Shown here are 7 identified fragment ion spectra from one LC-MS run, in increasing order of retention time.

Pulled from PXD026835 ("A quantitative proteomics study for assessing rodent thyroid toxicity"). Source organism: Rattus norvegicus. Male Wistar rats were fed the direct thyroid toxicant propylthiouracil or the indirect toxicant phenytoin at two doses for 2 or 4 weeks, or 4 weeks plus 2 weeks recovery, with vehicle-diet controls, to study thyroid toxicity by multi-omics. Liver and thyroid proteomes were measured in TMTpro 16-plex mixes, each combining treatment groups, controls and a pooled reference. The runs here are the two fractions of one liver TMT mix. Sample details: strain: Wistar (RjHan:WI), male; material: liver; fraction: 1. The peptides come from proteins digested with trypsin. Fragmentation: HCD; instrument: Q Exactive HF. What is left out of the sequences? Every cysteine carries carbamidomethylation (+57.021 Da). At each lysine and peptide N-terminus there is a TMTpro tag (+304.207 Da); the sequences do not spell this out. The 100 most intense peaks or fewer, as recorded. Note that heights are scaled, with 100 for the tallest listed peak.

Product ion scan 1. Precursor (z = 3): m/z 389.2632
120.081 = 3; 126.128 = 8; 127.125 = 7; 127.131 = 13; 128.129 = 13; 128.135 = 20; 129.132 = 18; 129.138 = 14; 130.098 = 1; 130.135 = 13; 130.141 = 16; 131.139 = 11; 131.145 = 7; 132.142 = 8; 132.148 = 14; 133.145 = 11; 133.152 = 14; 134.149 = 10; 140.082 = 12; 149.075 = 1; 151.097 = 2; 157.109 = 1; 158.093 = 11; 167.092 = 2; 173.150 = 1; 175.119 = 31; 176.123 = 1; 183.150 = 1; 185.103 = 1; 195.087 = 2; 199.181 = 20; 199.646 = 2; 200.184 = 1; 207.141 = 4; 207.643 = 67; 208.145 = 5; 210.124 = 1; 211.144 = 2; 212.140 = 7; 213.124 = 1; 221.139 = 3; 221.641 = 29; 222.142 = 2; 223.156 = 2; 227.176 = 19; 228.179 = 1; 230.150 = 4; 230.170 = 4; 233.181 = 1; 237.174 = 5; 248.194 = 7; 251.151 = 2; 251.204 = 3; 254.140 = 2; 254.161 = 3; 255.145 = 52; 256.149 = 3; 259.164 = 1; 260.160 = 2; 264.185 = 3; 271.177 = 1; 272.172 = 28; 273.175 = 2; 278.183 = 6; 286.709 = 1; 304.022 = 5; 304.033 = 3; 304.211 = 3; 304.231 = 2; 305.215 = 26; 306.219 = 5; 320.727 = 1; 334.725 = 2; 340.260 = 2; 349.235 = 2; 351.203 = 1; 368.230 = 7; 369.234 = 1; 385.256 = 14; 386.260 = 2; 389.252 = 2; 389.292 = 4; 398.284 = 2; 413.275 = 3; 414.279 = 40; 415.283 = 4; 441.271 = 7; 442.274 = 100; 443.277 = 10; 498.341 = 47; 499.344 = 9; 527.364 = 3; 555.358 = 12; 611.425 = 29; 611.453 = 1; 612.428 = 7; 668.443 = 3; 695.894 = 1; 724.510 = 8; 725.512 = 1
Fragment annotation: reporter ion 126.128 | reporter ion 127.125 | reporter ion 127.131 | reporter ion 128.129 | reporter ion 128.135 | reporter ion 129.132 | reporter ion 129.138 | reporter ion 130.135 | reporter ion 130.141 | reporter ion 131.139 | reporter ion 131.145 | reporter ion 132.142 | reporter ion 132.148 | reporter ion 133.145 | reporter ion 133.152 | reporter ion 134.149 | y1-H2O 157.109 | y1-NH3 158.093 | y1 175.119 | y1 isotope 176.123 | int LP-CO 183.150 | int LL-CO 199.181 | int LL-CO isotope 200.184 | int LP 211.144 | b1^2 221.641 | b1^2 isotope 222.142 | int LL 227.176 | int LL isotope 228.179 | y2-H2O 254.161 | y2-NH3 255.145 | y2-NH3 isotope 256.149 | y2 272.172 | y2 isotope 273.175 | b2^2 278.183 | whole tag 305.215 | whole tag isotope 306.219 | b3^2 334.725 | int LLL 340.260 | y3-NH3 368.230 | y3-NH3 isotope 369.234 | y3 385.256 | y3 isotope 386.260 | a1 414.279 | a1 isotope 415.283 | b1 442.274 | b1 isotope 443.277 | y4 498.341 | y4 isotope 499.344 | a2 527.364 | b2 555.358 | y5 611.425 | y5 isotope 612.428 | b3 668.443 | y6 724.510 | y6 isotope 725.512
Call: HLLLLPR, 0.95

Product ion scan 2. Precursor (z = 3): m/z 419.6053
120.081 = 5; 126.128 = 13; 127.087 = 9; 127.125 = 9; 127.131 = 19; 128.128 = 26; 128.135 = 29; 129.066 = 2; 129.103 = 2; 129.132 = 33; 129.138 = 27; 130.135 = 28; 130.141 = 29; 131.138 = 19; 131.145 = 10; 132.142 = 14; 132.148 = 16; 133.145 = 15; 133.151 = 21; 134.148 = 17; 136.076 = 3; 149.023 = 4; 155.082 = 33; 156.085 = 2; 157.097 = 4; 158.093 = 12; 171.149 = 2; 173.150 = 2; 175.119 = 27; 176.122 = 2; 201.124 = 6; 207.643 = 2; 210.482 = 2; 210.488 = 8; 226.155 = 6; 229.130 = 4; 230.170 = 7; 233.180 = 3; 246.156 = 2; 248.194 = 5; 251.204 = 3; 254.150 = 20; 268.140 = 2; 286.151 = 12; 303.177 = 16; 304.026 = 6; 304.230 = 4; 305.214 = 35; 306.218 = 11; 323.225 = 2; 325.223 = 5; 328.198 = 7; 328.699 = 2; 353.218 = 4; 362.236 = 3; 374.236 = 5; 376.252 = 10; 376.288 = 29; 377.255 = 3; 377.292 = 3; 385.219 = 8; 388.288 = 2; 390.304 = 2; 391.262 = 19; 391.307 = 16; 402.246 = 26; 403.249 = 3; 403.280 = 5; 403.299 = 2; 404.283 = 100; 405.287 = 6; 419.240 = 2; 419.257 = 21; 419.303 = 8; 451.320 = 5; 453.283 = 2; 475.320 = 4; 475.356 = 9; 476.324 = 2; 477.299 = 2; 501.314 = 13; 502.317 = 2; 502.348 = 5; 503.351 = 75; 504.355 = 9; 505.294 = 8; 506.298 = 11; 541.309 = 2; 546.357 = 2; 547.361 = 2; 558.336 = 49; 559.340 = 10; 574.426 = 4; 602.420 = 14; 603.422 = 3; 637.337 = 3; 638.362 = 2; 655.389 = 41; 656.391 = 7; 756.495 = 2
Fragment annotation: reporter ion 126.128 | int PG-CO 127.087 | reporter ion 127.125 | reporter ion 127.131 | reporter ion 128.128 | reporter ion 128.135 | int GA 129.066 | int GV-CO 129.103 | reporter ion 129.132 | reporter ion 129.138 | reporter ion 130.135 | reporter ion 130.141 | reporter ion 131.138 | reporter ion 131.145 | reporter ion 132.142 | reporter ion 132.148 | reporter ion 133.145 | reporter ion 133.151 | reporter ion 134.148 | int PG 155.082 | int PG isotope 156.085 | int GV 157.097 | y1-NH3 158.093 | y1 175.119 | y1 isotope 176.122 | y2-NH3 229.130 | y2 246.156 | int VPG 254.150 | y3-NH3 286.151 | y3 303.177 | whole tag 305.214 | whole tag isotope 306.218 | y7^2 328.198 | y7^2 isotope 328.699 | int VVPG 353.218 | a1 376.288 | a1 isotope 377.292 | y4-NH3 385.219 | y4 402.246 | y4 isotope 403.249 | b1 404.283 | b1 isotope 405.287 | a2 475.356 | y5 501.314 | y5 isotope 502.317 | b2 503.351 | b2 isotope 504.355 | y6-NH3 541.309 | y6 558.336 | y6 isotope 559.340 | a3 574.426 | b3 602.420 | b3 isotope 603.422 | y7-NH3 638.362 | y7 655.389 | y7 isotope 656.391 | b5 756.495
Call: VVVPGVVGAR, 0.99

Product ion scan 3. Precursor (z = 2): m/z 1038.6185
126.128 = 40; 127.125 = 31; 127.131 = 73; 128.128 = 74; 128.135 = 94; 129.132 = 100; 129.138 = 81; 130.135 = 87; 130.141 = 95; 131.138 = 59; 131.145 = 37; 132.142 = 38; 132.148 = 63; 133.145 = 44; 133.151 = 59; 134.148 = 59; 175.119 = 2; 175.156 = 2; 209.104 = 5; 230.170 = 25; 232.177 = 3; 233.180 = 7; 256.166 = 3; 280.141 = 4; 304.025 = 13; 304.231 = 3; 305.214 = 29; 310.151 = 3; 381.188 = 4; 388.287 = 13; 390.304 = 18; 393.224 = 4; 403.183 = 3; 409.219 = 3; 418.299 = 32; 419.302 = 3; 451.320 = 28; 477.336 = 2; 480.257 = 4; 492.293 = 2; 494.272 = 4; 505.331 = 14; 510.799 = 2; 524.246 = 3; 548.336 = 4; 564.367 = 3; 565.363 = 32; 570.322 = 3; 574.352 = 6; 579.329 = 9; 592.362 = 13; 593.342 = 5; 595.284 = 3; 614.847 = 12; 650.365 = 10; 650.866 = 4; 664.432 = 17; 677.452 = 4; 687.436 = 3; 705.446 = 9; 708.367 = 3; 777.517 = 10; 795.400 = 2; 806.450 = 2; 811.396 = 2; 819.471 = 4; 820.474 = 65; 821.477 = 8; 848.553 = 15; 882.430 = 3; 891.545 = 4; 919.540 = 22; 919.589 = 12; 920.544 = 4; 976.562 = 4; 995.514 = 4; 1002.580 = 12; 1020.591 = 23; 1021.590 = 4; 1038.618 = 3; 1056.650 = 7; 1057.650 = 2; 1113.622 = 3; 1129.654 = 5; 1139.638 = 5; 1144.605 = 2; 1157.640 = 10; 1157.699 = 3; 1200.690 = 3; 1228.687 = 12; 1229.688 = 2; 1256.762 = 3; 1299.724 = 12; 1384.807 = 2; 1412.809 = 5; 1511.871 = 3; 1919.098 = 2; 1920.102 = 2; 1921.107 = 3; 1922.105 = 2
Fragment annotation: reporter ion 126.128 | reporter ion 127.125 | reporter ion 127.131 | reporter ion 128.128 | reporter ion 128.135 | reporter ion 129.132 | reporter ion 129.138 | reporter ion 130.135 | reporter ion 130.141 | reporter ion 131.138 | reporter ion 131.145 | reporter ion 132.142 | reporter ion 132.148 | reporter ion 133.145 | reporter ion 133.151 | reporter ion 134.148 | int HA 209.104 | int AAL 256.166 | int HAA 280.141 | whole tag 305.214 | int THA 310.151 | int THAA 381.188 | a1 390.304 | int HAAL 393.224 | int SSLD 403.183 | int VTHA 409.219 | b1 418.299 | b1 isotope 419.302 | y1 451.320 | a2 477.336 | b2 505.331 | y2-NH3 548.336 | a3 564.367 | y2 565.363 | b8-H2O^2 570.322 | b3-H2O 574.352 | b8^2 579.329 | b3 592.362 | b9^2 614.847 | b10^2 650.365 | b10^2 isotope 650.866 | y3 664.432 | a4 677.452 | b4-H2O 687.436 | b4 705.446 | y4 777.517 | b5 820.474 | b5 isotope 821.477 | y5 848.553 | a6 891.545 | b6 919.540 | y6 919.589 | b6 isotope 920.544 | b7-H2O 1002.580 | b7 1020.591 | b7 isotope 1021.590 | prec^2 1038.618 | y7 1056.650 | y7 isotope 1057.650 | a8 1129.654 | b8-H2O 1139.638 | b8 1157.640 | y8 1157.699 | a9 1200.690 | b9 1228.687 | b9 isotope 1229.688 | y9 1256.762 | b10 1299.724 | a11 1384.807 | b11 1412.809 | b12 1511.871
Call: LSSLDVTHAALVNK, 0.99

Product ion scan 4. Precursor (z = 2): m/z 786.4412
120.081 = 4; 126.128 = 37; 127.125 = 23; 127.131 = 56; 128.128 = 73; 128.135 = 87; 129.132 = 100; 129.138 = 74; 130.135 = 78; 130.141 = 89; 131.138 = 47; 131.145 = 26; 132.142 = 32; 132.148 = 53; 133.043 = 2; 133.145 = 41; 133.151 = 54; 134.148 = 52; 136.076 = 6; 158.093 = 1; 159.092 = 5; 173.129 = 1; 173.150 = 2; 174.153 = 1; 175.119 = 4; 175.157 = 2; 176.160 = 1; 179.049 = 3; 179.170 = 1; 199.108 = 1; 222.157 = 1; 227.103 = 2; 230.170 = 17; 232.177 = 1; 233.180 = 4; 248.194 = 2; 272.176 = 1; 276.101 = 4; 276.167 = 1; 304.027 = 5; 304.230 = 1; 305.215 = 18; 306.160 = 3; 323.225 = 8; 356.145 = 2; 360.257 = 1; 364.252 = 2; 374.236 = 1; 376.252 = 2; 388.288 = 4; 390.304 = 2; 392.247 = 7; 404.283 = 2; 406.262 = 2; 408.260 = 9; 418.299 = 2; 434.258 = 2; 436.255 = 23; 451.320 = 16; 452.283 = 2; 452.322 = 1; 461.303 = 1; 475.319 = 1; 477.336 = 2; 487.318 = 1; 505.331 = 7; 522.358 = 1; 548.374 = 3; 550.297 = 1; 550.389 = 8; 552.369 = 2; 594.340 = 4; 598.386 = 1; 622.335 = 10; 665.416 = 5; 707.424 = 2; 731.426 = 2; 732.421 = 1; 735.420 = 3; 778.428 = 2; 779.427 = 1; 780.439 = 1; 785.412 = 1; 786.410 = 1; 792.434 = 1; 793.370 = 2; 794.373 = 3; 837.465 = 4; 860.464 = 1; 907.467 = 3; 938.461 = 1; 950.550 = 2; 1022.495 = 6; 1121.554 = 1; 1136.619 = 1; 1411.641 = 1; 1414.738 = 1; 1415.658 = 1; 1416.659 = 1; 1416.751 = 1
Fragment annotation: reporter ion 126.128 | reporter ion 127.125 | reporter ion 127.131 | reporter ion 128.128 | reporter ion 128.135 | reporter ion 129.132 | reporter ion 129.138 | reporter ion 130.135 | reporter ion 130.141 | reporter ion 131.138 | reporter ion 131.145 | reporter ion 132.142 | reporter ion 132.148 | reporter ion 133.145 | reporter ion 133.151 | reporter ion 134.148 | imm. W 159.092 | whole tag 305.215 | a1 408.260 | b1 436.255 | y1 451.320 | y1 isotope 452.322 | y2 550.389 | a2 594.340 | b2 622.335 | y3 665.416 | a3 707.424 | b3 735.420 | y4 780.439 | b4 792.434 | y5 837.465 | b5 907.467 | y6 950.550 | b6 1022.495 | b7 1121.554 | y7 1136.619
Call: MWLGDDVK, 0.99

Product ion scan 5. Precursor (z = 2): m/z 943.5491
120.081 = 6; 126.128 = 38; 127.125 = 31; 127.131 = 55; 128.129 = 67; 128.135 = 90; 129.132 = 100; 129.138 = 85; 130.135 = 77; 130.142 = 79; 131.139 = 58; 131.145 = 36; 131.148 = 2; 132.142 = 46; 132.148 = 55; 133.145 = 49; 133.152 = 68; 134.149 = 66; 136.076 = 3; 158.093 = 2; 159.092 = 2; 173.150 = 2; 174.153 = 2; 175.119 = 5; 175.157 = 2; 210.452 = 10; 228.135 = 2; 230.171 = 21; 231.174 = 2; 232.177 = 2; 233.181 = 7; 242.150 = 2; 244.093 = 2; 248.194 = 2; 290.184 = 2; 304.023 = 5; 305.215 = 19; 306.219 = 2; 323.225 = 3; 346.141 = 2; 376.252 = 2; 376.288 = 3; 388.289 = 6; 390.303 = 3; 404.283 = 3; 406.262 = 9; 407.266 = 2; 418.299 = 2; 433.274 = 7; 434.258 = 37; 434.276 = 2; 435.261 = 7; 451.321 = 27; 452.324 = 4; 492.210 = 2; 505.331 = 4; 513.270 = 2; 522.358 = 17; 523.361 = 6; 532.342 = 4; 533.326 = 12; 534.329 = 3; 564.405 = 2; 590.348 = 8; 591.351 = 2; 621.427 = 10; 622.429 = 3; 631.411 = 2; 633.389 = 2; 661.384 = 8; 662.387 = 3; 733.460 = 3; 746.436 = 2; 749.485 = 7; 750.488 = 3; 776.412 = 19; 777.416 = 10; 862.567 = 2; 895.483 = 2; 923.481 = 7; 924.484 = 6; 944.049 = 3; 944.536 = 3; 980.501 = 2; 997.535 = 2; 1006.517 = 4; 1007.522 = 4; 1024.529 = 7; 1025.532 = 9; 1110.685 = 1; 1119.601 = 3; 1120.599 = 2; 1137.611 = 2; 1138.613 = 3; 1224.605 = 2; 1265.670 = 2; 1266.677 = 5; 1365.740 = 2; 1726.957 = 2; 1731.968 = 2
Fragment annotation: imm. F 120.081 | reporter ion 126.128 | reporter ion 127.125 | reporter ion 127.131 | reporter ion 128.129 | reporter ion 128.135 | reporter ion 129.132 | reporter ion 129.138 | reporter ion 130.135 | reporter ion 130.142 | reporter ion 131.139 | reporter ion 131.145 | reporter ion 131.148 | reporter ion 132.142 | reporter ion 132.148 | reporter ion 133.145 | reporter ion 133.152 | reporter ion 134.149 | int QV 228.135 | int IQ 242.150 | int GAD 244.093 | whole tag 305.215 | whole tag isotope 306.219 | a1 406.262 | a1 isotope 407.266 | b1 434.258 | b1 isotope 435.261 | y1 451.321 | y1 isotope 452.324 | a2 505.331 | y2 522.358 | y2 isotope 523.361 | b2 533.326 | b2 isotope 534.329 | b3 590.348 | b3 isotope 591.351 | y3 621.427 | y3 isotope 622.429 | a4 633.389 | b4 661.384 | b4 isotope 662.387 | y4 749.485 | y4 isotope 750.488 | b5 776.412 | b5 isotope 777.416 | y5 862.567 | a6 895.483 | b6 923.481 | b6 isotope 924.484 | b7-H2O 1006.517 | b7-H2O isotope 1007.522 | b7 1024.529 | b7 isotope 1025.532 | y7 1110.685 | b8-H2O 1119.601 | b8-H2O isotope 1120.599 | b8 1137.611 | b9 1265.670
Call: EVGADFTIQVAK, 0.99

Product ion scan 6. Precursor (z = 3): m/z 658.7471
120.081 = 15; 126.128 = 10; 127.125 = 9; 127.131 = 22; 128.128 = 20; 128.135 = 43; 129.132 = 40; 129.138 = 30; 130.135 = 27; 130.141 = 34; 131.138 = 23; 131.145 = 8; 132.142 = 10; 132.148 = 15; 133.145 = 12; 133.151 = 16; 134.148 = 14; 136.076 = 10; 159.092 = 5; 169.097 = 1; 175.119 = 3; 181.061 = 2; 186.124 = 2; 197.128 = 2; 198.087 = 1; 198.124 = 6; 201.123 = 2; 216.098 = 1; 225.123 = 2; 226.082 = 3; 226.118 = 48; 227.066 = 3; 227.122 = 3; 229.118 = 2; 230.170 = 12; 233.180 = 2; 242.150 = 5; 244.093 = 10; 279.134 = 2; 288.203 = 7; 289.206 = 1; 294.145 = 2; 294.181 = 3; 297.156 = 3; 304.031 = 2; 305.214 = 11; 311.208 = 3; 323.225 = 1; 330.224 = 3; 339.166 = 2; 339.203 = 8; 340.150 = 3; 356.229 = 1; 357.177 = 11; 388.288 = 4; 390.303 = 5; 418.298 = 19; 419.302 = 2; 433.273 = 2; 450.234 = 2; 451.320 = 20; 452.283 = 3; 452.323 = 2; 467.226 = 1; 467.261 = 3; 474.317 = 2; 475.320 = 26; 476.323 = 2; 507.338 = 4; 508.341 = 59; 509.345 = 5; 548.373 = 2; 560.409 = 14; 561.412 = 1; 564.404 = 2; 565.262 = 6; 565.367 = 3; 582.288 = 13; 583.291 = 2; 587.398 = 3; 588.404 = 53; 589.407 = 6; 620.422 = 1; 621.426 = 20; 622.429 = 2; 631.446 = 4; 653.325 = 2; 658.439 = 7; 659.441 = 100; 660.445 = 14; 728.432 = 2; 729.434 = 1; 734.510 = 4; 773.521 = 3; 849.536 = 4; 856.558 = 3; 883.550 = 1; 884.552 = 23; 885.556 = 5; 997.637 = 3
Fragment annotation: reporter ion 126.128 | reporter ion 127.125 | reporter ion 127.131 | reporter ion 128.128 | reporter ion 128.135 | reporter ion 129.132 | reporter ion 129.138 | reporter ion 130.135 | reporter ion 130.141 | reporter ion 131.138 | reporter ion 131.145 | reporter ion 132.142 | reporter ion 132.148 | reporter ion 133.145 | reporter ion 133.151 | reporter ion 134.148 | int AP 169.097 | int PQ-CO 198.124 | int DL-CO 201.123 | int QD-CO 216.098 | int PQ 226.118 | int PQ isotope 227.122 | int DL 229.118 | int QI 242.150 | int QD 244.093 | int APQ 297.156 | whole tag 305.214 | int PQI 339.203 | int IQD 357.177 | a1 390.303 | b1 418.298 | b1 isotope 419.302 | y1 451.320 | y1 isotope 452.323 | int PQIQ 467.261 | b2 475.320 | b2 isotope 476.323 | y2 508.341 | y2 isotope 509.345 | a3 560.409 | a3 isotope 561.412 | int PQIQD 582.288 | int PQIQD isotope 583.291 | b3 588.404 | b3 isotope 589.407 | y3 621.426 | y3 isotope 622.429 | y4 734.510 | y5 849.536 | a6 856.558 | b6 884.552 | b6 isotope 885.556 | b7 997.637
Call: LGIAPQIQDLLGK, 0.99

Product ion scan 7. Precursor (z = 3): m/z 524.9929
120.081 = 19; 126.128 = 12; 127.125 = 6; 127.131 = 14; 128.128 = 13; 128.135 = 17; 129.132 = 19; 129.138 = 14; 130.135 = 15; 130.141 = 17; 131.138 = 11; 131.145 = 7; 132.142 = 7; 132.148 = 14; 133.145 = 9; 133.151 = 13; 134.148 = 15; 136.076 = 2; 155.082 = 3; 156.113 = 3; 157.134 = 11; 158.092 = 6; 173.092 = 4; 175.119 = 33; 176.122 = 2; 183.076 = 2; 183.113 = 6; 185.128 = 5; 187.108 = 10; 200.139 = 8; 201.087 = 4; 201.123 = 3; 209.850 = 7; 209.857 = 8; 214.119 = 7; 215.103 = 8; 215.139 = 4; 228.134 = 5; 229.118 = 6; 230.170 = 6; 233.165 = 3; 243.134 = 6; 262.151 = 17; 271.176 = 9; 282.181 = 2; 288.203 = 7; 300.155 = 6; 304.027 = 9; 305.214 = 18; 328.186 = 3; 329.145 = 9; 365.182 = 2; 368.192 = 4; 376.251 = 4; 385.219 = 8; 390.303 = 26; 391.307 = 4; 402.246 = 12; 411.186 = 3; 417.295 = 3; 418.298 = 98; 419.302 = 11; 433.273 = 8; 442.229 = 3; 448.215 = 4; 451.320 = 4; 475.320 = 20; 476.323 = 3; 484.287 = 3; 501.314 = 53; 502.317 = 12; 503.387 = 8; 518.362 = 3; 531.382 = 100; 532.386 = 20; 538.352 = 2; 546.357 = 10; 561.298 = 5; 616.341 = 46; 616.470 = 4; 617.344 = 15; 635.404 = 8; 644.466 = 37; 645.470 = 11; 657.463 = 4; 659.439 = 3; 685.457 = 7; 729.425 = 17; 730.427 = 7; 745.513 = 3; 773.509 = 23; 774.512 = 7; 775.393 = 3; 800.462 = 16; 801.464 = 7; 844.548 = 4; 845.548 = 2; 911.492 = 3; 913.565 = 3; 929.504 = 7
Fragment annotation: reporter ion 126.128 | reporter ion 127.125 | reporter ion 127.131 | reporter ion 128.128 | reporter ion 128.135 | reporter ion 129.132 | reporter ion 129.138 | reporter ion 130.135 | reporter ion 130.141 | reporter ion 131.138 | reporter ion 131.145 | reporter ion 132.142 | reporter ion 132.148 | reporter ion 133.145 | reporter ion 133.151 | reporter ion 134.148 | int AL-CO 157.134 | y1-NH3 158.092 | int EA-CO 173.092 | y1 175.119 | y1 isotope 176.122 | int EA-H2O 183.076 | int AL 185.128 | int DV-CO 187.108 | int NI-CO 200.139 | int EA 201.087 | int LD-CO 201.123 | int VN 214.119 | int DV 215.103 | int LE-CO 215.139 | int NI 228.134 | int LD 229.118 | int LE 243.134 | y2-NH3 271.176 | y2 288.203 | int ALD 300.155 | whole tag 305.214 | int LDV 328.186 | int DVN 329.145 | y3-NH3 385.219 | a1 390.303 | a1 isotope 391.307 | y3 402.246 | b1 418.298 | b1 isotope 419.302 | int LDVN 442.229 | y4-NH3 484.287 | y4 501.314 | y4 isotope 502.317 | a2 503.387 | b2 531.382 | b2 isotope 532.386 | y5 616.341 | a3 616.470 | y5 isotope 617.344 | b3 644.466 | b3 isotope 645.470 | y6 729.425 | y6 isotope 730.427 | a4 745.513 | b4 773.509 | b4 isotope 774.512 | y7 800.462 | y7 isotope 801.464 | b5 844.548 | b5 isotope 845.548 | y8-H2O 911.492 | y8 929.504
Call: LLLEALDVNIR, 0.99
Probable second peptide in the scan: LGPLLDVLADSR, 3+, precursor 524.98. Ions: y2 262.151 | y4 448.215 | b2 475.320 | y5 561.298 | b4 685.457 | y7 775.393 | b6 913.565